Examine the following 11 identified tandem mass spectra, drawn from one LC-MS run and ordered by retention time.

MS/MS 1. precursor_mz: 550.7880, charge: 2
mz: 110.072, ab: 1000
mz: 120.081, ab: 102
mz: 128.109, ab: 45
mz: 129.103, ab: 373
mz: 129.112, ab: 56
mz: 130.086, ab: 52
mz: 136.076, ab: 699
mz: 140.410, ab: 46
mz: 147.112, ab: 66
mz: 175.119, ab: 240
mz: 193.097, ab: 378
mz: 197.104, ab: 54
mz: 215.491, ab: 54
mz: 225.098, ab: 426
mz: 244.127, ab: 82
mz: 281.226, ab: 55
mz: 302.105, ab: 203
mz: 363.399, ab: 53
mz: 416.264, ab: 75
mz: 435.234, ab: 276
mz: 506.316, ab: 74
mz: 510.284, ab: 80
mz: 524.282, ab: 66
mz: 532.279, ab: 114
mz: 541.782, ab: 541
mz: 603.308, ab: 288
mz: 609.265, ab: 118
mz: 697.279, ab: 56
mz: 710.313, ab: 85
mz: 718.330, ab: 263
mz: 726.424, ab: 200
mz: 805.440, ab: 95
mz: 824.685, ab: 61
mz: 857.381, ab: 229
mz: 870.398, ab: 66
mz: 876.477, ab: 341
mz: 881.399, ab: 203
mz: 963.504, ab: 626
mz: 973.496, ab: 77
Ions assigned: 110.072 is immonium H; 129.112 is immonium R; 175.119 is y1; 197.104 is a2; 225.098 is b2; 541.782 is parent-H2O++; 805.440 is y7; 876.477 is y8; 963.504 is y9
Best candidate: HSATSSLLER 90%
PTMs: none | Precursor mass error: -0.7 ppm | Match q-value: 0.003

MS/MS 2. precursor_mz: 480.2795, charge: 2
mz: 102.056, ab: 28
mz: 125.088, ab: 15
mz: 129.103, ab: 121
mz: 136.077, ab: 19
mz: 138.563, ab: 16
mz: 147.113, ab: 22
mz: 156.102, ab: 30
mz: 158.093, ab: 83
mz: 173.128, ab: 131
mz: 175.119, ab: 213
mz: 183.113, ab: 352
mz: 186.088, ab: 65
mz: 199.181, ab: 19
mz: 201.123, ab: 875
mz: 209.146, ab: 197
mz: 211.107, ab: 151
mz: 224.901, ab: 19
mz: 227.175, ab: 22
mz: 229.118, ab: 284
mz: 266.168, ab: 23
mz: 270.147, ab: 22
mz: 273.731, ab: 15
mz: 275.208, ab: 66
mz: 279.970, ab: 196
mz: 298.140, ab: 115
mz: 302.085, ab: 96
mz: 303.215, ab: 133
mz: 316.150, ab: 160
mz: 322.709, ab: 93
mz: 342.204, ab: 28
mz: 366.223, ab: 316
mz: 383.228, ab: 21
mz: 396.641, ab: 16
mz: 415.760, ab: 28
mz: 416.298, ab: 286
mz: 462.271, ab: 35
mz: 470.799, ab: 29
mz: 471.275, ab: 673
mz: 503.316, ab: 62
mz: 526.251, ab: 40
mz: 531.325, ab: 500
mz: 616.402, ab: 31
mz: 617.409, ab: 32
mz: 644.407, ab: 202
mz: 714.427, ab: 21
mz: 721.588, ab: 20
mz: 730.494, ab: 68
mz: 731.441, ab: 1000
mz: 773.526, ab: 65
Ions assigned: 102.056 is a1; 158.093 is y1-NH3; 175.119 is y1; 201.123 is a2; 211.107 is b2-H2O; 229.118 is b2; 266.168 is y4++; 298.140 is b3-H2O; 303.215 is y2; 316.150 is b3; 322.709 is y5++; 342.204 is internal-LDI; 366.223 is y6++; 415.760 is y7++; 416.298 is y3; 471.275 is parent-H2O++; 526.251 is b5-H2O; 531.325 is y4; 644.407 is y5; 731.441 is y6
Best candidate: EVSLDIKR 99%
PTMs: none | Precursor mass error: -0.3 ppm | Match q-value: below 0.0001 | Protein match: Small ribosomal subunit protein uS13 (rpsM, A0A3Q8C8L9) | Protein positions: 72-79

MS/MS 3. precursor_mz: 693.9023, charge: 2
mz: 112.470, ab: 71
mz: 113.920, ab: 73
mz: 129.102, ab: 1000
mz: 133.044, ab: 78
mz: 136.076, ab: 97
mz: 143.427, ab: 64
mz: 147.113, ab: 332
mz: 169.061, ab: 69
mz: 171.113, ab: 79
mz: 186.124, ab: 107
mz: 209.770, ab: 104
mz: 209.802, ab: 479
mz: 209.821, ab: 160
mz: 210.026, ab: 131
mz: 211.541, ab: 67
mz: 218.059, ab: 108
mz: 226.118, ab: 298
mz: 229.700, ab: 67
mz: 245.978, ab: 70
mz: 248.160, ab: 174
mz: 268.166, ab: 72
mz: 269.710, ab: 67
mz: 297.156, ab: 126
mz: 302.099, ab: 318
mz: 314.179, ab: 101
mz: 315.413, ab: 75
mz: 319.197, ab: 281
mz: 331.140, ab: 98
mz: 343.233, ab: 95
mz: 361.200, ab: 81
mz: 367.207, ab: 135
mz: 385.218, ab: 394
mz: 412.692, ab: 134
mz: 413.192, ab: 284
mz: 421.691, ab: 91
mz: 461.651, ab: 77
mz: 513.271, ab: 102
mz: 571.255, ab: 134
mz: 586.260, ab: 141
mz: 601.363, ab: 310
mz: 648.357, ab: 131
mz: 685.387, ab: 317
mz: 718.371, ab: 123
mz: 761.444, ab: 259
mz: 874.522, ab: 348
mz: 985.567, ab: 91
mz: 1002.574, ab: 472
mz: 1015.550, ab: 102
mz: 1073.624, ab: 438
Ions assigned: 129.102 is y1-H2O; 147.113 is y1; 169.061 is b2-NH3; 171.113 is internal-VA; 248.160 is y2; 297.156 is b3-NH3; 314.179 is b3; 319.197 is y3; 367.207 is b4-H2O; 385.218 is b4; 513.271 is b5; 601.363 is y11++; 648.357 is y6; 685.387 is parent-NH3++; 761.444 is y7; 874.522 is y8; 985.567 is y9-NH3; 1002.574 is y9; 1073.624 is y10
Best candidate: ANKAQLIETVATK 99%
PTMs: none | Precursor mass error: +1.6 ppm | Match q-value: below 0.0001 | Protein match: DNA-binding protein HU (BSQ49_06365, A0A3Q8CC97) | Protein positions: 2-14

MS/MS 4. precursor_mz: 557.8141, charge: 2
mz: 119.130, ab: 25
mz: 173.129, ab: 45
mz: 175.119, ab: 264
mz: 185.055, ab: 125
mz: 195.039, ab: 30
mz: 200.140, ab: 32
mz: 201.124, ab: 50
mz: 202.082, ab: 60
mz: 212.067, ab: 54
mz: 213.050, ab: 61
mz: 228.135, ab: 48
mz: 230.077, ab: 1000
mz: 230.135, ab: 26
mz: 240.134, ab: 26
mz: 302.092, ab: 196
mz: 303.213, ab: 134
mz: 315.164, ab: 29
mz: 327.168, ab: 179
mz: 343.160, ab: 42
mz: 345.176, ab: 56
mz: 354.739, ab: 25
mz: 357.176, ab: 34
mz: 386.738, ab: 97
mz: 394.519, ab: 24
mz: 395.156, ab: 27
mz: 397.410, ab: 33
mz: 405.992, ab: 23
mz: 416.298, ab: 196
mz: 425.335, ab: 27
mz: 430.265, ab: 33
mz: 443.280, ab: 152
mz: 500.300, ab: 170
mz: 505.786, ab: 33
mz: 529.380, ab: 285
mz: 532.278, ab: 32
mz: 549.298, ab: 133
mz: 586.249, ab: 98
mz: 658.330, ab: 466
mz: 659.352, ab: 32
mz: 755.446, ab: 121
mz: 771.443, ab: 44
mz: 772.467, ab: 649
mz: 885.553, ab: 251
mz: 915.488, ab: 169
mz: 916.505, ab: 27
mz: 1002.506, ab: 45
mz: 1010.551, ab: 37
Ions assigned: 175.119 is y1; 200.140 is internal-NL-CO; 202.082 is a2; 212.067 is b2-H2O; 213.050 is b2-NH3; 228.135 is internal-NL; 230.077 is b2; 303.213 is y2; 315.164 is a3; 343.160 is b3; 357.176 is internal-LNE; 386.738 is y6++; 416.298 is y3; 443.280 is y7++; 500.300 is y8++; 529.380 is y4; 549.298 is parent-NH3++; 586.249 is b5; 755.446 is y6-NH3; 772.467 is y6; 885.553 is y7
Best candidate: DNLNEILKR 99%
PTMs: none | Precursor mass error: -0.5 ppm | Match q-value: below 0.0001

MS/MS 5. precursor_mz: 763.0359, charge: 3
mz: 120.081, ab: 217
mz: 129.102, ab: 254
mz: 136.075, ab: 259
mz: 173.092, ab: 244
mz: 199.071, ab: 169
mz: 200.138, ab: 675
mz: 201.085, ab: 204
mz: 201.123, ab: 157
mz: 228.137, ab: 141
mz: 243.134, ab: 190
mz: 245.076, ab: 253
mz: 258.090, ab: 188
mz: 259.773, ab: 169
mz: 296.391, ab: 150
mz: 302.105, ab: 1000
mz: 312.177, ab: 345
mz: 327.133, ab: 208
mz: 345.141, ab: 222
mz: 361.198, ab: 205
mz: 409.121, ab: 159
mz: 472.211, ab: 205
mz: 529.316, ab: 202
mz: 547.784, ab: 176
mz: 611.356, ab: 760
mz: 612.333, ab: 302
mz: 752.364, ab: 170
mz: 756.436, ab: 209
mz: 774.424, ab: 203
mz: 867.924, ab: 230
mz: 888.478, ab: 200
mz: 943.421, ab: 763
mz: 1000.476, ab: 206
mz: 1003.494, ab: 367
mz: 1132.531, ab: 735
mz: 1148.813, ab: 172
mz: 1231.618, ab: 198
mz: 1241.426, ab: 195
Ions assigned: 136.075 is immonium Y; 173.092 is a2; 201.085 is b2; 201.123 is internal-SL; 245.076 is internal-ED; 312.177 is y2; 472.211 is b9++; 611.356 is y5; 774.424 is y6; 888.478 is y7; 943.421 is b9; 1003.494 is y8; 1132.531 is y9; 1231.618 is y10
Best candidate: EANKNGDVDIVEDNYSLVHR 90%
PTMs: none | Precursor mass error: -0.8 ppm | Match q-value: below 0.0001 | Protein match: Oxidoreductase (BSQ49_00865, A0A3Q8CJH6) | Protein positions: 164-183

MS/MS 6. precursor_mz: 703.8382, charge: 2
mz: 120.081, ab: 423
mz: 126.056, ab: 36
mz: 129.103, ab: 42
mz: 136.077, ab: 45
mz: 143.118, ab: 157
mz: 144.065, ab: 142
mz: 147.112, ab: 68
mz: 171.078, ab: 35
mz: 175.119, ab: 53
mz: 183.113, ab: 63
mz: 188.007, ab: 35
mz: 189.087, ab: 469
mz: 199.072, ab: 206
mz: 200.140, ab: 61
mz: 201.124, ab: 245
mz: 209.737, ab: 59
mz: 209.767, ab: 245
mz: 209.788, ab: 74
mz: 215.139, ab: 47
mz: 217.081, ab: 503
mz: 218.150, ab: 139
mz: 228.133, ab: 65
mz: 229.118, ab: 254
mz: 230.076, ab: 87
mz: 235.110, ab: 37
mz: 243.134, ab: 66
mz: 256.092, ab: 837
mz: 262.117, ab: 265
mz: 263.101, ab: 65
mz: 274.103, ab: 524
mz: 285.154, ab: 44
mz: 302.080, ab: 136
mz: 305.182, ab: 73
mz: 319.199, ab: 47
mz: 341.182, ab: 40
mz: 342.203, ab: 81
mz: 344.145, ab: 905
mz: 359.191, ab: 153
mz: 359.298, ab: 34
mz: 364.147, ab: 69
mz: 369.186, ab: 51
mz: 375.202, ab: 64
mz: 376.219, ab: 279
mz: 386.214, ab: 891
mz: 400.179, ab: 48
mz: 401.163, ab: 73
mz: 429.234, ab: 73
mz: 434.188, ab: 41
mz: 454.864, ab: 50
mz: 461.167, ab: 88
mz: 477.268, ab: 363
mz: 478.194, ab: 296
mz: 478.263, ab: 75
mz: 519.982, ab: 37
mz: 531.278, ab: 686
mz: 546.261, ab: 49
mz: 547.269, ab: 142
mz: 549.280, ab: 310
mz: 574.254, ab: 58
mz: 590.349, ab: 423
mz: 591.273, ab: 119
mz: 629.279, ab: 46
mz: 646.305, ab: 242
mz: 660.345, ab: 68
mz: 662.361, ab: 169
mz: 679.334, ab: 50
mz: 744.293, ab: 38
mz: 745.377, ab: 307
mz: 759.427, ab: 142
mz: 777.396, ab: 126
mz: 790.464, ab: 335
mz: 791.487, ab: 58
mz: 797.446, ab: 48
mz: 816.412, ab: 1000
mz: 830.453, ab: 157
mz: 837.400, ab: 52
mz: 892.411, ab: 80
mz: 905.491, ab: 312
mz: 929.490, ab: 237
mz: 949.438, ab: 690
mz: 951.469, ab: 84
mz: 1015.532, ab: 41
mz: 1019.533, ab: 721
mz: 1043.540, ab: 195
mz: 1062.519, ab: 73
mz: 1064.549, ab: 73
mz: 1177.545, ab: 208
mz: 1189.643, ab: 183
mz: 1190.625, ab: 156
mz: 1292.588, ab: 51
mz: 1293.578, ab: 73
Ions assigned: 120.081 is immonium F; 129.103 is y1-H2O; 147.112 is y1; 189.087 is a2; 199.072 is b2-H2O; 200.140 is y2-H2O; 201.124 is y2-NH3; 217.081 is b2; 218.150 is y2; 305.182 is y3; 364.147 is b3; 375.202 is internal-FNI; 461.167 is b4-NH3; 478.194 is b4; 531.278 is y5; 574.254 is b5-NH3; 591.273 is b5; 629.279 is y6-NH3; 646.305 is y6; 745.377 is y7; 816.412 is y8; 929.490 is y9; 1043.540 is y10; 1190.625 is y11
Best candidate: SEFNIAVDPESAK 90%
PTMs: none | Precursor mass error: -7.6 ppm | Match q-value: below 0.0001 | Protein match: Pyrimidine-specific ribonucleoside hydrolase RihA (BSQ49_11080, A0A3Q8CY80) | Protein positions: 162-174
Likely interfering peptide: DTGLNDSILTGTAK (2+, m/z 703.36): 274.103 is b3; 319.199 is y3; 376.219 is y4; 477.268 is y5; 590.349 is y6; 790.464 is y8; 905.491 is y9; 1019.533 is y10; 1189.643 is y12

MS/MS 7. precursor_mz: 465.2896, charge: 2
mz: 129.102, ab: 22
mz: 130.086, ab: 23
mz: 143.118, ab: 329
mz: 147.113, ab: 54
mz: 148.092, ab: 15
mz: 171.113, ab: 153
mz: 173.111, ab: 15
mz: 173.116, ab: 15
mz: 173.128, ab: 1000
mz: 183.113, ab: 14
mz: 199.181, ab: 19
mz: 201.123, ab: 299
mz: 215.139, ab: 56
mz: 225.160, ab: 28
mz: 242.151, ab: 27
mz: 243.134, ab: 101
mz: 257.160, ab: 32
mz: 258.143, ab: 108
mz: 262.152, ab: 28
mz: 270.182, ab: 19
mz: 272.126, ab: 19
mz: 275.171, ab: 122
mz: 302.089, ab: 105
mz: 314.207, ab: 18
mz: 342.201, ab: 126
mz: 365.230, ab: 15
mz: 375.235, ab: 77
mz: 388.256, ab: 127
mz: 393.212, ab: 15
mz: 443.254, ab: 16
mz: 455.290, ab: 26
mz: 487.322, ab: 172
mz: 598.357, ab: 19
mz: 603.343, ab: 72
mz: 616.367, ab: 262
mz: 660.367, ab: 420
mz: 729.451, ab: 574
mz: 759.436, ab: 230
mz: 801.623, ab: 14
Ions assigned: 129.102 is y1-H2O; 130.086 is y1-NH3; 147.113 is y1; 173.128 is a2; 183.113 is b2-H2O; 201.123 is b2; 215.139 is internal-LE-CO; 242.151 is internal-IQ; 243.134 is internal-LE; 257.160 is y2-H2O; 258.143 is y2-NH3; 275.171 is y2; 314.207 is b3; 342.201 is internal-LEV; 365.230 is y6++; 388.256 is y3; 443.254 is b4; 455.290 is internal-LLEV; 487.322 is y4; 598.357 is y5-H2O; 616.367 is y5; 729.451 is y6
Best candidate: SLLEVIQK 90%
PTMs: none | Precursor mass error: +5.7 ppm | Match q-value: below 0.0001 | Protein match: SAM-dependent methyltransferase (BSQ49_08265, A0A3Q8CKK2) | Protein positions: 259-266

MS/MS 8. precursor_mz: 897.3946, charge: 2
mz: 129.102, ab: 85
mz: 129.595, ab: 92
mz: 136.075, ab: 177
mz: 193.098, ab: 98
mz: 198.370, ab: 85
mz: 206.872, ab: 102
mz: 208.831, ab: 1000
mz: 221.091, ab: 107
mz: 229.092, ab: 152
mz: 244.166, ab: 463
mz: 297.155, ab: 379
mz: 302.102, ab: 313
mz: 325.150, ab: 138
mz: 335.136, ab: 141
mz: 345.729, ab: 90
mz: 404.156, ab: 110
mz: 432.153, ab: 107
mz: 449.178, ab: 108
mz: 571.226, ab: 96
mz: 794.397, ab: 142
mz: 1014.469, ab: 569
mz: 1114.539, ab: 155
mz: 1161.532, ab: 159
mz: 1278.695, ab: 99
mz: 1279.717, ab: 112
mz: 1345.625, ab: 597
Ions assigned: 129.102 is y1-H2O; 136.075 is immonium Y; 193.098 is a2; 221.091 is b2; 229.092 is internal-NN; 244.166 is y2; 335.136 is b3; 432.153 is b4-NH3; 449.178 is b4; 794.397 is y7; 1014.469 is y9; 1161.532 is y10; 1345.625 is y12
Best candidate: GYNNPSFGYGGYC(+57.02)LPK 90%
PTMs: carbamidomethylation on C13 | Precursor mass error: -7.4 ppm | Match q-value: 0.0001 | Protein match: UDP-glucose 6-dehydrogenase (BSQ49_04655, A0A3Q8CBX4) | Protein positions: 253-268

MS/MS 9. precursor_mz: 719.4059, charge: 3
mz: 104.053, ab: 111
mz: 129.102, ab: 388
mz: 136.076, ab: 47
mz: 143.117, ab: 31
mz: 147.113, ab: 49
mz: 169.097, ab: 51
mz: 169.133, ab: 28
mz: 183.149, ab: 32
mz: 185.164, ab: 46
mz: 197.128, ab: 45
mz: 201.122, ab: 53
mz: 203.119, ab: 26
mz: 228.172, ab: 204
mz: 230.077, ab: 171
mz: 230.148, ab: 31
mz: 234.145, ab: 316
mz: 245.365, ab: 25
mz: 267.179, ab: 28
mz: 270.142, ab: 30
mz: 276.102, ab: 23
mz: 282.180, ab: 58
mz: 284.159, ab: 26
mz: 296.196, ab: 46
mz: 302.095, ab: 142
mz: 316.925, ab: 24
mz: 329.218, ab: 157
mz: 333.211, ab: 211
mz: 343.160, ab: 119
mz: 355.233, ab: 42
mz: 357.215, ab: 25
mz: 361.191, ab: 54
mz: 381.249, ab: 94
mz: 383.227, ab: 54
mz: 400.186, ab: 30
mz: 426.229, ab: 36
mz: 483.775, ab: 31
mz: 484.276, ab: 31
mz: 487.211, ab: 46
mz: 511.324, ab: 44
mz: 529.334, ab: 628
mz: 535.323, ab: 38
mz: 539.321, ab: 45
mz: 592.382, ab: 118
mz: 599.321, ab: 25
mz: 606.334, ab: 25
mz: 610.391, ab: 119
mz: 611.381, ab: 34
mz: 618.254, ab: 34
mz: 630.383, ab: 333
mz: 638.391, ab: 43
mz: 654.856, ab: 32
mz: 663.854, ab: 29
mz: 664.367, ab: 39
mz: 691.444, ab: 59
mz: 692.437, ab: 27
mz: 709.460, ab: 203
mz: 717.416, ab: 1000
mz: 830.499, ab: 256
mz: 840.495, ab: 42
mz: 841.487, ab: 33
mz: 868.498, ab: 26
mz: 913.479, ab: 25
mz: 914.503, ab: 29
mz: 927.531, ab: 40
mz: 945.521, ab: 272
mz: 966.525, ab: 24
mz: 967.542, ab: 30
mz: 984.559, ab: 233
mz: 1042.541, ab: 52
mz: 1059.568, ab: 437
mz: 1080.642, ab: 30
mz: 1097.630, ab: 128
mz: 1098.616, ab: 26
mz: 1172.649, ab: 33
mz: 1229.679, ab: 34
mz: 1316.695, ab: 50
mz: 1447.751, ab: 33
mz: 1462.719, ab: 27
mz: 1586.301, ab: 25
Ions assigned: 104.053 is immonium M; 129.102 is y1-H2O; 147.113 is y1; 169.097 is internal-PA; 169.133 is internal-PV-CO; 197.128 is internal-PV; 201.122 is internal-LS; 228.172 is b2; 230.077 is internal-ND; 230.148 is internal-KT; 234.145 is y2; 270.142 is internal-TPA; 276.102 is internal-MSG; 282.180 is internal-PAL; 296.196 is internal-PVV; 329.218 is b3; 333.211 is y3; 343.160 is internal-IND; 355.233 is b7++; 381.249 is internal-PALV; 383.227 is internal-TPAL; 400.186 is internal-GIND; 483.775 is b10-H2O++; 484.276 is b10-NH3++; 511.324 is y5-H2O; 529.334 is y5; 592.382 is b6-H2O; 599.321 is internal-PALVMS; 606.334 is b12++; 610.391 is b6; 630.383 is y6; 654.856 is b13-H2O++; 663.854 is b13++; 691.444 is b7-H2O; 692.437 is b7-NH3; 709.460 is b7; 717.416 is y7; 830.499 is y8; 840.495 is b8; 914.503 is y18++; 927.531 is b9; 945.521 is y9; 966.525 is b10-H2O; 967.542 is b10-NH3; 984.559 is b10; 1042.541 is y10-NH3; 1059.568 is y10; 1097.630 is b11; 1172.649 is y11; 1229.679 is y12; 1316.695 is y13; 1447.751 is y14
Best candidate: VKTPALVMSGINDLSTPVVSK 99%
PTMs: none | Precursor mass error: +1.7 ppm | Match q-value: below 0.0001 | Protein match: Proline iminopeptidase (BSQ49_00190, A0A3Q8CL13) | Protein positions: 236-256

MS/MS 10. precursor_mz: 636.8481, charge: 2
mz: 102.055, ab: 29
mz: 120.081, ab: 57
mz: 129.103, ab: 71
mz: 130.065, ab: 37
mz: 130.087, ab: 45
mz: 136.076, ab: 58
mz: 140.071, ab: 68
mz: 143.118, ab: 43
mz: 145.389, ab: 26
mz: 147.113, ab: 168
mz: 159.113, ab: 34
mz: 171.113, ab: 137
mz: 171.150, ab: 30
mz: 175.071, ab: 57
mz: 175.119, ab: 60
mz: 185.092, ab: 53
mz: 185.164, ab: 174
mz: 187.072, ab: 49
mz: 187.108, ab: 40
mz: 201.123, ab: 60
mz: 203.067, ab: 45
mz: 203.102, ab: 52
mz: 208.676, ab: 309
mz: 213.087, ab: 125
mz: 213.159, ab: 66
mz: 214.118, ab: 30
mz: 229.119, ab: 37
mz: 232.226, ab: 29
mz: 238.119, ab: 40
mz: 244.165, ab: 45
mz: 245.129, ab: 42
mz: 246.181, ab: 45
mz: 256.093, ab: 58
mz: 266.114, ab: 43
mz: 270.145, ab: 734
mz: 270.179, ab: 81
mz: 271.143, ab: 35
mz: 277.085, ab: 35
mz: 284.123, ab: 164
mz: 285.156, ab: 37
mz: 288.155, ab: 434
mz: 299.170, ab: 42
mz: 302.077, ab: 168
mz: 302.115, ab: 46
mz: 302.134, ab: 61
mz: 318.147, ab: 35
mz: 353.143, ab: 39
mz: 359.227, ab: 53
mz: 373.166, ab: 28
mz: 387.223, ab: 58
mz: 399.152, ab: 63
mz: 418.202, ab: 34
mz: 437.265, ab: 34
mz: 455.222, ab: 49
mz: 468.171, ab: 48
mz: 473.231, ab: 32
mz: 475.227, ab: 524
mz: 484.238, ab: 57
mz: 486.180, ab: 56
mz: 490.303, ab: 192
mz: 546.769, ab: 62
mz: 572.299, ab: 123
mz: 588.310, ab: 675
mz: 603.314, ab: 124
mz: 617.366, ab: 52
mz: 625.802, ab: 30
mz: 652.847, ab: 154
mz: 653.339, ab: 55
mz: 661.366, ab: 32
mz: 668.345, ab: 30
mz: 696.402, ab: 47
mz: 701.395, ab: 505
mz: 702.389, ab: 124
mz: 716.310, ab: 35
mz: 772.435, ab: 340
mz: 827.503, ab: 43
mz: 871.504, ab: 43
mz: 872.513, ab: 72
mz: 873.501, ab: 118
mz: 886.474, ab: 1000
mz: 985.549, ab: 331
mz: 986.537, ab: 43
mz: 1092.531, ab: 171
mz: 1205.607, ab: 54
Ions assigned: 102.055 is immonium E; 143.118 is internal-LG-CO; 171.113 is internal-LG; 175.071 is b2; 175.119 is y1; 185.164 is internal-LV-CO; 187.072 is internal-GE; 201.123 is internal-SL; 213.159 is internal-LV; 214.118 is internal-VN; 270.145 is b3-H2O; 285.156 is internal-VNA; 288.155 is b3; 299.170 is internal-NAI; 359.227 is a4; 387.223 is b4; 418.202 is y3; 475.227 is y4; 484.238 is b5-NH3; 572.299 is b6; 588.310 is y5; 701.395 is y6; 772.435 is y7; 886.474 is y8; 985.549 is y9
Best candidate: SSLVNAILGENR 99%
PTMs: none | Precursor mass error: -1.3 ppm | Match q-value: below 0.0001

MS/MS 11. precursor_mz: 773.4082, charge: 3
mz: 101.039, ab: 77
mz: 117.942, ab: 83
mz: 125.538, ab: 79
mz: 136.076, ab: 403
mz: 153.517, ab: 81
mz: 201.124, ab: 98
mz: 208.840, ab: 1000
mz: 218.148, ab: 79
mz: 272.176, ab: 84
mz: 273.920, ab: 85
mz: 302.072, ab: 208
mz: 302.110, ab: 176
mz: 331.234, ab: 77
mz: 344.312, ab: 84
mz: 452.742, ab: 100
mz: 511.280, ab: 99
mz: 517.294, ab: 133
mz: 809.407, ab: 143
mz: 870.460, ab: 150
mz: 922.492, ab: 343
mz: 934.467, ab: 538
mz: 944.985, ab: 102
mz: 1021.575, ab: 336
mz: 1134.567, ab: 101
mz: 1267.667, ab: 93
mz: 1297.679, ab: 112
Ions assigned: 136.076 is immonium Y; 201.124 is y2-NH3; 218.148 is y2; 331.234 is y3; 452.742 is b8-H2O++; 511.280 is b9++; 517.294 is y5; 809.407 is b7; 870.460 is y16++; 922.492 is b8; 934.467 is y9; 1021.575 is b9; 1134.567 is y11; 1267.667 is b11-H2O
Best candidate: DRPLPETLVYTVGM(+15.99)NVADIAK 90%
PTMs: oxidation on M14 | Precursor mass error: +1.7 ppm | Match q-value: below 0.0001 | Protein match: Translation initiation factor IF-2 (infB, A0A3S6QUA8) | Protein positions: 203-223

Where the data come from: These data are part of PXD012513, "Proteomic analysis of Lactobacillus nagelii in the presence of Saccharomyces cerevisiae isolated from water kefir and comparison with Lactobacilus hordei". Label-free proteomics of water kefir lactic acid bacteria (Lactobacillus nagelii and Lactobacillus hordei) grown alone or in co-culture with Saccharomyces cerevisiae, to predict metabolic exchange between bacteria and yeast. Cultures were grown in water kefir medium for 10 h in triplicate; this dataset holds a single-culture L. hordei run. Cultures TCA-precipitated, acetone washed, urea lysis with glass-bead disruption, DTT reduction, chloroacetamide alkylation, trypsin digestion, C18 desalting; nanoLC C18 120 min gradient on Q Exactive HF, data-dependent HCD, label-free. Sample details: organism: Liquorilactobacillus hordei; strain: TMW 1.1822; material: whole culture cells; treatment: none (single culture); time: 10 hour; medium: water kefir medium. Digest: trypsin. Acquisition: HCD on Q Exactive HF.